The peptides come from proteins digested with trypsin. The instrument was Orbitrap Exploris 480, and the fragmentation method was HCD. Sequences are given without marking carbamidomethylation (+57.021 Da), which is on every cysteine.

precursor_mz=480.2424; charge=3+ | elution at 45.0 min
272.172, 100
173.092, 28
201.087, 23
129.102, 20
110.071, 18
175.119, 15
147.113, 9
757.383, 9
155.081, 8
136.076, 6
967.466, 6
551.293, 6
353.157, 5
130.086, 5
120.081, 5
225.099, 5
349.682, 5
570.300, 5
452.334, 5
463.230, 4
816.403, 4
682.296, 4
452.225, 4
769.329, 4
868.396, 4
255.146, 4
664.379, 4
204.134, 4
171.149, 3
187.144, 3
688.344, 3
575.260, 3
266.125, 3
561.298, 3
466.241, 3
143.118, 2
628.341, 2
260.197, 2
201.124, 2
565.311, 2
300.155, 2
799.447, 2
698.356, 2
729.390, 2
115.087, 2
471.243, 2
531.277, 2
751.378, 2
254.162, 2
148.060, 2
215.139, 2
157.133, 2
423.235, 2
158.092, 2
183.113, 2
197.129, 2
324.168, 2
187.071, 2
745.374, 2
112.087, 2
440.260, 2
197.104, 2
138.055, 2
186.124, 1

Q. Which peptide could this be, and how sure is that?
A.
#1 AEVVSHQIMGDPR (prob. 0.99)

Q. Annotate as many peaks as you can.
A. 110.071 -> imm(H), 112.087 -> imm(R-NH3), 158.092 -> y1-NH3, 173.092 -> a2, 175.119 -> y1, 197.104 -> internal-SH-CO, 201.087 -> b2, 225.099 -> internal-SH, 254.162 -> y2-H2O, 255.146 -> y2-NH3, 266.125 -> internal-HQ, 272.172 -> y2, 300.155 -> b3, 324.168 -> internal-VSH, 353.157 -> internal-SHQ, 423.235 -> internal-VVSH, 452.225 -> internal-VSHQ, 466.241 -> internal-SHQI, 575.260 -> y5, 688.344 -> y6, 751.378 -> b7, 816.403 -> y7

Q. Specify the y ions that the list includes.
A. y1, y2, y5, y6 and y7.